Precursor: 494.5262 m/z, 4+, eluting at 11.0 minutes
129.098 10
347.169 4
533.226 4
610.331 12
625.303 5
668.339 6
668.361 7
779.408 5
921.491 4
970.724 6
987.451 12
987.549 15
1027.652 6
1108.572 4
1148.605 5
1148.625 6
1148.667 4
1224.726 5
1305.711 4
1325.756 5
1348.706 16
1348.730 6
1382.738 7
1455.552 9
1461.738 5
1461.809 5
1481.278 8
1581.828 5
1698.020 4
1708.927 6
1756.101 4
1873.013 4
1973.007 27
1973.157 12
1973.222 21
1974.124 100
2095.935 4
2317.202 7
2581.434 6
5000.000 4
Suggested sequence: TQRKLEAARAAEQLRAY
Estimated confidence: 90%
Runners-up: none
Modified residues: none
Molecular formula: C84H143N29O26
Monoisotopic mass: 1974.0759 Da
Bonds covered: 7 of 16
Protein: HLA class I histocompatibility antigen, C alpha chain (HLA-C, P10321)
Protein's organism: Homo sapiens
Observed mass: 1974.076 Da
Order taken from the database: T1-K4, A8-R9, Q13-Y17
Fragment matches: {"779.408": "y6+", "921.491": "y8+", "1148.625": "y10+", "610.331": "y11++", "1348.706": "y12+", "1461.809": "y13+", "1325.756": "b12+"}

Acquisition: The material is from Homo sapiens. Sample conditions: run type: fraction series; strain: IHW09013; material: HLA-homozygous B lymphoblastoid cells; medium: RPMI with 15% fetal bovine serum and sodium pyruvate; extract: HLA-DQ-bound peptides (SPVL3 antibody affinity eluate); fraction: RP-HPLC fraction 19. No protease digestion was performed before the peptides were measured. The peptides were measured on TripleTOF 5600.